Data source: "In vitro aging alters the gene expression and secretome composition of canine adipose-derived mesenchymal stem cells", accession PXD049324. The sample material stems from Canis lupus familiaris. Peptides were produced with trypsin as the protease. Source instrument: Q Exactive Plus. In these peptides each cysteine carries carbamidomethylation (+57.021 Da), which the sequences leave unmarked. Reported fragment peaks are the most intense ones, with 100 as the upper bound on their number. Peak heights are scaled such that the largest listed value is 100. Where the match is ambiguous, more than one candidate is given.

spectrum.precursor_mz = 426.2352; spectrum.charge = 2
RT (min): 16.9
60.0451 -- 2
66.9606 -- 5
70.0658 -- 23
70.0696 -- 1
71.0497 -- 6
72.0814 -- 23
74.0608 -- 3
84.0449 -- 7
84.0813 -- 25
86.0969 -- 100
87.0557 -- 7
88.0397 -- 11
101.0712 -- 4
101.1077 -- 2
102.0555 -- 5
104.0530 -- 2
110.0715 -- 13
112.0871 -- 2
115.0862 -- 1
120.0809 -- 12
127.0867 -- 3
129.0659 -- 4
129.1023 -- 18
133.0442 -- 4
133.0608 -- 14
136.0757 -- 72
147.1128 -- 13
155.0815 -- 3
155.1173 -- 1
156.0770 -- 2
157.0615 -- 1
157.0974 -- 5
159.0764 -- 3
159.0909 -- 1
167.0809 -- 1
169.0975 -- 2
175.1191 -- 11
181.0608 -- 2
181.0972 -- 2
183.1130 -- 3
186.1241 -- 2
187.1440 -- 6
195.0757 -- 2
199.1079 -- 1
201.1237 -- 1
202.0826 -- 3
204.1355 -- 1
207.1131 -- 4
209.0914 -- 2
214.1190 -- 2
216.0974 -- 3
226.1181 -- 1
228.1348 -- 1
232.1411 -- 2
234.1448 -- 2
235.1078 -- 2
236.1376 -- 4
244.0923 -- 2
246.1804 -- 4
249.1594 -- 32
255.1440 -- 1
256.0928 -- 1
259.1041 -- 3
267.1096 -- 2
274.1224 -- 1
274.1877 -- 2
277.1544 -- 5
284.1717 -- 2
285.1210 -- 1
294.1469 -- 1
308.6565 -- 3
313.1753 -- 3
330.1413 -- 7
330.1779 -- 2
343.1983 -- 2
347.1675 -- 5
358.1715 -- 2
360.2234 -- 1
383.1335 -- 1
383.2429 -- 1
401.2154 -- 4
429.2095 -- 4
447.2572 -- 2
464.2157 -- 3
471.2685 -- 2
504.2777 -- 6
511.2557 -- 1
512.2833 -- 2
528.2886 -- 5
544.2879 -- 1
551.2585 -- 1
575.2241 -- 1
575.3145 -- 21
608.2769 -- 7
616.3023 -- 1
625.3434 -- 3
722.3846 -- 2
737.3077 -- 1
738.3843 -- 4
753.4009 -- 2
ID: LYAGSNVK
Estimated confidence: confident
Could also be: n/a
Modified residues: none
Molecular formula: C38H62N10O12
Calculated monoisotopic mass: 850.4549 Da
Precursor error: +1.1 ppm
Explained intensity: 61%
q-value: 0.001
Protein: Thioredoxin reductase 1, cytoplasmic (TXNRD1, A0A8C0S6H7)
Residues: 562-569
Species: Canis lupus
Observed mass: 850.456 Da
Peak identities: 86.0969: imm L/I, 136.0757: imm Y, 249.1594: a2, 84.0813: imm K-NH3, 72.0814: imm V, 575.3145: y6, 129.1023: y1-H2O, 147.1128: y1, 87.0557: imm N, 330.1413: int(AGSN), 504.2777: y5, 277.1544: b2, 738.3843: y7, 129.0659: int(AG), 101.0712: int(AG-CO), 207.1131: int(YA-CO), 246.1804: y2, 259.1041: int(GSN), 202.0826: int(SN), 216.0974: int(AGS), 60.0451: imm S, 447.2572: y4, 101.1077: imm K, 330.1779: b3-H2O, 343.1983: y3-NH3, 358.1715: int(GSNV), 214.1190: int(NV), 235.1078: int(YA), 186.1241: int(NV-CO), 360.2234: y3
Likely co-fragmented peptide: VGAPGPAGAR (2+, m/z 426.74): 157.0974: b2, 175.1191: y1, 228.1348: b3, 471.2685: y5, 528.2886: y6, 625.3434: y7, 753.4009: y9